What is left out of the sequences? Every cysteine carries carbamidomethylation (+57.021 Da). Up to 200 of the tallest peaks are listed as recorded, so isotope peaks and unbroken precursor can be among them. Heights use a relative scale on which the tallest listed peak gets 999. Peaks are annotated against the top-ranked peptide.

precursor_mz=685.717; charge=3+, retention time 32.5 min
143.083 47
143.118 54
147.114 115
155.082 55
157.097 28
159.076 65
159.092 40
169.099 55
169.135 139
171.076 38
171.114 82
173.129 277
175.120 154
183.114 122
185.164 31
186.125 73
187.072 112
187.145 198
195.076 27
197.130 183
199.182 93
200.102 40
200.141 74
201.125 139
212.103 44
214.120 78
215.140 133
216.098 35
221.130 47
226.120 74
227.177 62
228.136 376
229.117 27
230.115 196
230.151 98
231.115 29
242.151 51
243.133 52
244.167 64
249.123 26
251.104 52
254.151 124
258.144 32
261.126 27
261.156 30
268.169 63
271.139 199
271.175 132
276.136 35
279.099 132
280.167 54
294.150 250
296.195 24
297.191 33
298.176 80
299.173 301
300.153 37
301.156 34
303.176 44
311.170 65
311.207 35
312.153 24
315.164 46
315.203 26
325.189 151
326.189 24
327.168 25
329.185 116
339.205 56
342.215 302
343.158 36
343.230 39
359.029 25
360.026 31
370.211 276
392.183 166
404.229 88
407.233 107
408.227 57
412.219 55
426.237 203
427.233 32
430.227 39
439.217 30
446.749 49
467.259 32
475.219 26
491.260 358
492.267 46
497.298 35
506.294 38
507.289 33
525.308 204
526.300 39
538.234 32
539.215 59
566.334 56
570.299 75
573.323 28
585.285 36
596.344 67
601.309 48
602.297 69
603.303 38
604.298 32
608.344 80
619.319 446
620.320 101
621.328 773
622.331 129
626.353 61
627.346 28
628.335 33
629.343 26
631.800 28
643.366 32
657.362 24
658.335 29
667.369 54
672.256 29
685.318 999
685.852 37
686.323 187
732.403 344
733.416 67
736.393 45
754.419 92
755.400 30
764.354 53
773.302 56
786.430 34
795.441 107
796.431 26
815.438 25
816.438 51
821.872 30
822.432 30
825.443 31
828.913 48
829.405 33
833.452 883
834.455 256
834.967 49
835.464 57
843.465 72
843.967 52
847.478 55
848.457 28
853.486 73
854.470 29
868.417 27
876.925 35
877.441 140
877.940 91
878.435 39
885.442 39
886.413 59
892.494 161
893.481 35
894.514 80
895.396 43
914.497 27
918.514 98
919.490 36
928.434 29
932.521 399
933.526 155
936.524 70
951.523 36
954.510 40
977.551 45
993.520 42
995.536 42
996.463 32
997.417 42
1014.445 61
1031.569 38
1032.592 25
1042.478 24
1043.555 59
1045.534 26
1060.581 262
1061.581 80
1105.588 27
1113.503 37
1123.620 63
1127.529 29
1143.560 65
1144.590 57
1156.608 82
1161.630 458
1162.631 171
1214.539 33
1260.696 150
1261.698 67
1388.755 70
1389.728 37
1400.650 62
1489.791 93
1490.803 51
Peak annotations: 175.120 = y1 | 303.176 = y2 | 404.229 = y3 | 491.260 = y4 | 619.319 = y5 | 732.403 = y6 | 833.452 = y7 | 932.521 = y8 | 1060.581 = y9 | 1161.630 = y10 | 1260.696 = y11 | 1388.755 = y12 | 1489.791 = y13 | 843.465 = y15²⁺ | 914.497 = y17²⁺ | 228.136 = b3 | 299.173 = b4 | 370.211 = b5 | 467.259 = b6 | 566.334 = b7 | 795.441 = b9 | 894.514 = b10 | 1123.620 = b12 | 601.309 = y5-H2O | 602.297 = y5-NH3 | 815.438 = y7-H2O | 408.227 = y7-H2O²⁺ | 1043.555 = y9-NH3 | 1144.590 = y10-NH3 | 736.393 = y13-H2O²⁺ | 786.430 = y14-NH3²⁺ | 977.551 = b11-H2O | 200.141 = a3 | 342.215 = a5 | 143.083 = int. AA | 157.097 = int. GV | 169.099 = int. AP | 169.135 = int. PV-CO | 173.129 = int. VT-CO | 183.114 = int. VT-H2O | 187.145 = int. TL-CO | 197.130 = int. PV | 201.125 = int. VT | 212.103 = int. TQ-H2O | 215.140 = int. TL | 216.098 = int. QS | 230.115 = int. TQ | 242.151 = int. LQ | 280.167 = int. PVT-H2O | 298.176 = int. PVT | 329.185 = int. VTQ | 426.237 = int. PVTQ | 525.308 = int. PVTQV | 626.353 = int. PVTQVT | 492.267 = y4 M+1 | 603.303 = y5-NH3 M+1 | 620.320 = y5 M+1 | 834.455 = y7 M+1 | 835.464 = y7 M+2 | 843.967 = y15²⁺ M+1 | 933.526 = y8 M+1 | 1061.581 = y9 M+1 | 1162.631 = y10 M+1 | 1261.698 = y11 M+1 | 1490.803 = y13 M+1
Interpretation: AGVAAPVTQVTQVTLQSTQR
Confidence: 99%
Calculated monoisotopic mass: 2054.1120 Da | Explained intensity: 51% | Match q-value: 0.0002 | Source protein: Plectin (PLEC, A0A9L0RSR0) | Organism: Equus caballus | Neutral mass: 2054.129 Da
Looks chimeric with: LGPALATGNVVVMK, charge 2, m/z 685.40; its peaks: 147.114 = y1 | 171.114 = b2 | 268.169 = b3 | 339.205 = b4 | 847.478 = y8 | 918.514 = y9

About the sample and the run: The sample is from Equus caballus. Experimental condition: material: airway mucus from bronchoalveolar lavage fluid; extract: Alcian Blue precipitated mucus pellet, FASP tryptic digest. Digestion: trypsin. Run on Q Exactive HF, fragmented with HCD.